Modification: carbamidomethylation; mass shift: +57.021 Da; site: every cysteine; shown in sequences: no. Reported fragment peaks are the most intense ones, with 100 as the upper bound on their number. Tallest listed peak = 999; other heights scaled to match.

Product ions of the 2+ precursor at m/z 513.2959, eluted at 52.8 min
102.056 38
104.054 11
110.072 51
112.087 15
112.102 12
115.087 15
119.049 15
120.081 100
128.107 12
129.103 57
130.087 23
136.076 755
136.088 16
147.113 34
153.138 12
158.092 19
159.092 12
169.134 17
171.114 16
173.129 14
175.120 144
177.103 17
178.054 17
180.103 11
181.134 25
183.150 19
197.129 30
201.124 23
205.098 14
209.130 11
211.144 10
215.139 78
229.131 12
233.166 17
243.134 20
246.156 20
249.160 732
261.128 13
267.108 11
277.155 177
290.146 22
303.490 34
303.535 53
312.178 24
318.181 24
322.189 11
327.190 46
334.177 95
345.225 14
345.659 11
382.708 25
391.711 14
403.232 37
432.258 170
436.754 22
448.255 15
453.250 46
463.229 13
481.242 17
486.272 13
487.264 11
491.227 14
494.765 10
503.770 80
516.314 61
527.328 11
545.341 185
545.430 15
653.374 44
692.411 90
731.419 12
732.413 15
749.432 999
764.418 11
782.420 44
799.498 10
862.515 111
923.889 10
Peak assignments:
112.087	imm. R-NH3
120.081	imm. F
136.076	imm. Y
158.092	y1-NH3+
171.114	LG internal
173.129	IS-CO internal
175.120	y1+
177.103	GF-CO internal
201.124	IS internal
205.098	GF internal
229.131	y2-NH3+
246.156	y2+
249.160	a2+
277.155	b2+
318.181	LGF internal
334.177	b3+
345.225	y3+
432.258	y4+
453.250	a4+
481.242	b4+
527.328	y5-H2O+
545.341	y5+
692.411	y6+
731.419	y7-H2O+
749.432	y7+
862.515	y8+
Interpretation: YLGFISVAR
Chance of being right: 99%
Chemical formula: C49H76N12O12; Intensity explained: 75%; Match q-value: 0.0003; Measured neutral mass: 1024.577 Da; Order not shown by the fragments: none

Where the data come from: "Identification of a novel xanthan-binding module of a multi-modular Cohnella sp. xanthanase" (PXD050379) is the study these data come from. The sample originates from Cohnella sp. Sample details: strain: 56 VKM B-36720; genome: JAZDQE000000000; material: culture supernatant (secretome); extract: in-gel tryptic digest. Proteins were subjected to digestion with trypsin. Instrument and fragmentation method: Q Exactive HF, HCD.